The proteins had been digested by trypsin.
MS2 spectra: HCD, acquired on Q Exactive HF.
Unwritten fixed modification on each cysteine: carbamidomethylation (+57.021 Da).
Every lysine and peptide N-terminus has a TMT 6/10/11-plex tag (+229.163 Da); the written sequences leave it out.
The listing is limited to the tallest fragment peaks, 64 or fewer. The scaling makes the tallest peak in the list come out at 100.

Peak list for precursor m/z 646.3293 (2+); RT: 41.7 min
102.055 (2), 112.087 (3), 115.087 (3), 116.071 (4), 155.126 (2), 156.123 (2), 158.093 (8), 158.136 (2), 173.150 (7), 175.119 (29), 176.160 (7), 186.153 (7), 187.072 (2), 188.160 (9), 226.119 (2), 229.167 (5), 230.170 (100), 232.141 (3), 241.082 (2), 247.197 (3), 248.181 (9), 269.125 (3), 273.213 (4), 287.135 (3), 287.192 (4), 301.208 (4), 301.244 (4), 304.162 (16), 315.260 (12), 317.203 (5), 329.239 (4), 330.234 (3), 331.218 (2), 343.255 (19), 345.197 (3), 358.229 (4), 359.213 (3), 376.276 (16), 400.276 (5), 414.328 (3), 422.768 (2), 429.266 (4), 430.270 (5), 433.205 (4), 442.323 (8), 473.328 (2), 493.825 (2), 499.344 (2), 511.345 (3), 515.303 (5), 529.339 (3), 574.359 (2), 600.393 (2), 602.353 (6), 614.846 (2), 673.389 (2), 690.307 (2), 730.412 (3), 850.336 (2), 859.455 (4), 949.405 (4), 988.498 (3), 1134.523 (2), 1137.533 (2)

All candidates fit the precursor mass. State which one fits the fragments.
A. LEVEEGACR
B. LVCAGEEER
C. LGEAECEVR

The answer is B. Series b and y, matched ions: 3 for A, 13 for B and 4 for C.

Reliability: almost certain
Ion assignments: 230.170 cleaved tag, 175.119 y(1), 343.255 b(1), 304.162 y(2), 315.260 a(1), 158.093 y(1)-NH3, 442.323 b(2), 602.353 b(3), 859.455 b(6), 949.405 y(8), 433.205 y(3), 730.412 b(5), 112.087 imm R-NH3, 414.328 a(2), 287.135 y(2)-NH3, 988.498 b(7), 850.336 y(7), 673.389 b(4), 102.055 imm E, 574.359 a(3), 690.307 y(6)